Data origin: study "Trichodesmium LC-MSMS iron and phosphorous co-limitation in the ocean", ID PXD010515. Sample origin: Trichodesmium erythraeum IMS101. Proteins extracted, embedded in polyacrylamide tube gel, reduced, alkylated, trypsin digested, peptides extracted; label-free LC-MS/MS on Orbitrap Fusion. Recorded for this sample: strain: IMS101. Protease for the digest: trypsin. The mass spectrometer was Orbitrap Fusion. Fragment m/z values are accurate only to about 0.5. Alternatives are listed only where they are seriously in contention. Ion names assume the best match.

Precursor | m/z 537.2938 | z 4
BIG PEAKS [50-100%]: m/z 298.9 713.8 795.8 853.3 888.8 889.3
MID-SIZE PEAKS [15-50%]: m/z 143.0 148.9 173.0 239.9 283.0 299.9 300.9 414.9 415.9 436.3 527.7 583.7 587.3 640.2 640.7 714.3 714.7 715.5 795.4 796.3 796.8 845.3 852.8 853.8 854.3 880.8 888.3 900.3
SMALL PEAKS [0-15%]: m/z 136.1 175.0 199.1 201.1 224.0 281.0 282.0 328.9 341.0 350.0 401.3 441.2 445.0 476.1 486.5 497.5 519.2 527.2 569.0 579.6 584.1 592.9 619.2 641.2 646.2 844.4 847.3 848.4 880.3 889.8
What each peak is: 136.1 imm. Y; 175.0 y1; 201.1 b2; 436.3 y3; 583.7 y9++; 640.7 y10++; 646.2 y5; 713.8 y11++; 795.8 y12++; 853.3 y13++; 888.8 y14++
ID: LSGIADYFLIHNRPIFNR
Probability: 99%
Other possibilities: none found
Modified residues: none
Molecular formula: C100H152N28O25
Cleavages seen: 10 of 17
Protein match: Carbamoyltransferase (Tery_0792, Q117W3)
Position in protein: 352-369
Precursor neutral mass: 2145.146 Da
Order not shown by the fragments: L1-S2, G3-I4, I10-R13, P14-I15, F16-N17